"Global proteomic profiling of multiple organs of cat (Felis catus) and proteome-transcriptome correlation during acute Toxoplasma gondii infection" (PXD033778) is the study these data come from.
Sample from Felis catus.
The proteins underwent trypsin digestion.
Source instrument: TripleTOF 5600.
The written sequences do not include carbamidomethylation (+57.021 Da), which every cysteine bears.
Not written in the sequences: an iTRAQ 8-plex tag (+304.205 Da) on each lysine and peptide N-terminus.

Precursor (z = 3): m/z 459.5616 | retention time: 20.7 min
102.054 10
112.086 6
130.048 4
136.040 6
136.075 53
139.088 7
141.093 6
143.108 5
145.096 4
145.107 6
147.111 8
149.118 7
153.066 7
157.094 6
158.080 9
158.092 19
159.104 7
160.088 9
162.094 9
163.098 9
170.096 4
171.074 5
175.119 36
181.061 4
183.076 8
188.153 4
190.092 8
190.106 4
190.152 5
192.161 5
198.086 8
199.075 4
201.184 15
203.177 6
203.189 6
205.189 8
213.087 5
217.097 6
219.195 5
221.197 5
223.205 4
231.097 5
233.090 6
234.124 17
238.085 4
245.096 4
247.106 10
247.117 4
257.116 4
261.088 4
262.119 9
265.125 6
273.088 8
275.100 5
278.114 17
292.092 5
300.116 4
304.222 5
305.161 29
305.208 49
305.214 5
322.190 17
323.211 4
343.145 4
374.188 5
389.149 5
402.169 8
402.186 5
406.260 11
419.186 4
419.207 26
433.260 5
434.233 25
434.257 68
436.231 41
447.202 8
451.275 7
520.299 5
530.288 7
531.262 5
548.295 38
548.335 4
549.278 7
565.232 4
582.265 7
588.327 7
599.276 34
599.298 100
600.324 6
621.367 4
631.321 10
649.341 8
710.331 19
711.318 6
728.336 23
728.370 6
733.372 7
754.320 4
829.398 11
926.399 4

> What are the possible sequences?
ENTEYNFR
Certainty: very high, 99%

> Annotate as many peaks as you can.
- y1, 175.119
- y2, 322.190
- y3, 436.231
- y4, 599.298
- y5, 728.336
- y6, 829.398
- b1, 434.257
- b2, 548.295
- b3, 649.341
- y1-NH3, 158.092
- y2-NH3, 305.161
- y3-NH3, 419.207
- y4-NH3, 582.265
- y5-H2O, 710.331
- y5-NH3, 711.318
- y7-NH3, 926.399
- b2-H2O, 530.288
- b2-NH3, 531.262
- a1, 406.260
- a2, 520.299
- int(TE-H2O), 213.087
- int(TE), 231.097
- int(NF-CO), 234.124
- int(NF), 262.119
- int(YN), 278.114
- E immonium, 102.054
- R-NH3 immonium, 112.086
- Y immonium, 136.075
- intact tag, 305.214

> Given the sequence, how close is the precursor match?
Calculation gives m/z 459.5631, hence an error of -3.3 ppm.

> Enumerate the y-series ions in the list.
y1, y2, y3, y4, y5 and y6.